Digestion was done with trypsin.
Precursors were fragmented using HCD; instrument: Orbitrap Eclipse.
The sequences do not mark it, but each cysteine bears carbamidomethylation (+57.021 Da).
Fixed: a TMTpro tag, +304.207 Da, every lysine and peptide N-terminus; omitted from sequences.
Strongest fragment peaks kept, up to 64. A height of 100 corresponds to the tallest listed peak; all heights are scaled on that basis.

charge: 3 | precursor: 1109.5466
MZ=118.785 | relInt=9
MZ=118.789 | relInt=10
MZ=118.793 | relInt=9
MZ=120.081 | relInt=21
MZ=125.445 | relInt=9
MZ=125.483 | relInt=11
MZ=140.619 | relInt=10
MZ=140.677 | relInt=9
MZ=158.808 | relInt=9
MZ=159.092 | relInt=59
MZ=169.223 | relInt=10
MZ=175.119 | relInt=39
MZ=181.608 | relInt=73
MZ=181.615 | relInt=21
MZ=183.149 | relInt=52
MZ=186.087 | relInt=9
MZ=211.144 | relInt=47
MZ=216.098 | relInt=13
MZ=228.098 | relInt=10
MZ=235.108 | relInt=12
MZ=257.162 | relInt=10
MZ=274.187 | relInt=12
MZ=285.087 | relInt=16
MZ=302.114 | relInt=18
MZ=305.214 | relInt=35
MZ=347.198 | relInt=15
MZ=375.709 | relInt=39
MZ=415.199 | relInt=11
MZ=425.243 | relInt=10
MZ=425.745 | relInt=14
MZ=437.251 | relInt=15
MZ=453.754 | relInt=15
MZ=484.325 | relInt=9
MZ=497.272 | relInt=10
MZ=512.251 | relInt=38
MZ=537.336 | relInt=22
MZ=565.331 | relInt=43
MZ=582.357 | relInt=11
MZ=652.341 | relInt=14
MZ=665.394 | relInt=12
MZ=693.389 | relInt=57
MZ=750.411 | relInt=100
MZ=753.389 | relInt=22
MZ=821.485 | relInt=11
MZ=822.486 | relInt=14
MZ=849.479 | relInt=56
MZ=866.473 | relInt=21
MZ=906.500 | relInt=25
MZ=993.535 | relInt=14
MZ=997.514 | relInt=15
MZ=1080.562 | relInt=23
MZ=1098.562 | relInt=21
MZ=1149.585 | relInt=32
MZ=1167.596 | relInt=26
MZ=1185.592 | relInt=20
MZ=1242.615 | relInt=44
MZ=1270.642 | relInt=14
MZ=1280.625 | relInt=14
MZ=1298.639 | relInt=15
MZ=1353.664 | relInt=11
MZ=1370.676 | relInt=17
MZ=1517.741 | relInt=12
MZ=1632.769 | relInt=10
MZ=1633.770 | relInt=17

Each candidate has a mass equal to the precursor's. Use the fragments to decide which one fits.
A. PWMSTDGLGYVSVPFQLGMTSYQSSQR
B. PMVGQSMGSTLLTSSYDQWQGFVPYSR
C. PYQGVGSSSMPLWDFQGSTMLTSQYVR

Answer C: PYQGVGSSSMPLWDFQGSTMLTSQYVR.

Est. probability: 99%
Identified fragments:
m/z 120.081: Imm-F
m/z 159.092: Imm-W
m/z 175.119: y1
m/z 183.149: internal-PL-CO
m/z 186.087: internal-QG
m/z 211.144: internal-PL
m/z 216.098: internal-SQ
m/z 257.162: y2-NH3
m/z 274.187: y2
m/z 302.114: internal-WD
m/z 305.214: cleaved tag
m/z 415.199: internal-LWD
m/z 437.251: y3
m/z 512.251: internal-PLWD
m/z 537.336: a2
m/z 565.331: b2
m/z 652.341: y5
m/z 665.394: a3
m/z 693.389: b3
m/z 750.411: b4
m/z 753.389: y6
m/z 821.485: a5
m/z 849.479: b5
m/z 866.473: y7
m/z 906.500: b6
m/z 993.535: b7
m/z 997.514: y8
m/z 1080.562: b8
m/z 1098.562: y9
m/z 1149.585: b9-H2O
m/z 1167.596: b9
m/z 1185.592: y10
m/z 1242.615: y11
m/z 1270.642: a10
m/z 1280.625: b10-H2O
m/z 1298.639: b10
m/z 1370.676: y12
m/z 1517.741: y13
m/z 1632.769: y14
m/z 1633.770: y14 13C